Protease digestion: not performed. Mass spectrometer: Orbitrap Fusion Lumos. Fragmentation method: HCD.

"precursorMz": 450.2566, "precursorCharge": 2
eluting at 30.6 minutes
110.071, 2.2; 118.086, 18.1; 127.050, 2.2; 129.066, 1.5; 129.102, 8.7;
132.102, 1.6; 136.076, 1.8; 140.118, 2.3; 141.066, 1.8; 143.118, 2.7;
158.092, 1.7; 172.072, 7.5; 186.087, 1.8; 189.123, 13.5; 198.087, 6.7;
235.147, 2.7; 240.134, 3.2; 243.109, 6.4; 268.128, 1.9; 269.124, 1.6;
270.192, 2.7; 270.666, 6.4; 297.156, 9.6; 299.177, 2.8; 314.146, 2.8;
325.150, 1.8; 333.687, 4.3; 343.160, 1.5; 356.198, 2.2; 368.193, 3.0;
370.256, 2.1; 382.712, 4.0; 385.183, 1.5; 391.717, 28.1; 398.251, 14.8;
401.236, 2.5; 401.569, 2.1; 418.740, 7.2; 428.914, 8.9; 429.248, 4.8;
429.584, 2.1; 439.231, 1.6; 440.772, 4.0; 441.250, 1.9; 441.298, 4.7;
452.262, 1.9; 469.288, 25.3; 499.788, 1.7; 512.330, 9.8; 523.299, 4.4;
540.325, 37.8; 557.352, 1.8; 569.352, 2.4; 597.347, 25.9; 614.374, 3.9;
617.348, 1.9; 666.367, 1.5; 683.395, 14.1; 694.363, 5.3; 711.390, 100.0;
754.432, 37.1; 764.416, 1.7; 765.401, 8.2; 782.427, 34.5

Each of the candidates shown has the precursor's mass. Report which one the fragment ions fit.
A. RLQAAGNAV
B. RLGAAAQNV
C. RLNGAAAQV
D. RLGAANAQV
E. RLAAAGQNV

RLQAAGNAV, candidate A. b and y ions that find a matching peak: 14 for A, 9 for B, 5 for C, 7 for D and 6 for E.

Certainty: confident
Peaks accounted for: 711.390: b7, 540.325: b5, 754.432: a8, 782.427: b8, 391.717: b8^2, 597.347: b6, 469.288: b4, 118.086: y1, 398.251: b3, 683.395: a7, 189.123: y2, 512.330: a5, 765.401: b8-NH3, 172.072: int. GN, 243.109: int. AGN, 270.666: b5^2, 694.363: b7-NH3, 523.299: b5-NH3, 382.712: b8-H2O^2, 299.177: b6^2, 314.146: int. AAGN, 235.147: b4^2, 270.192: b2, 569.352: a6, 356.198: b7^2, 370.256: a3, 452.262: b4-NH3, 441.250: p-H2O^2, 186.087: int. NA, 764.416: b8-H2O, 158.092: int. NA-CO, 343.160: y4-NH3, 129.066: int. AG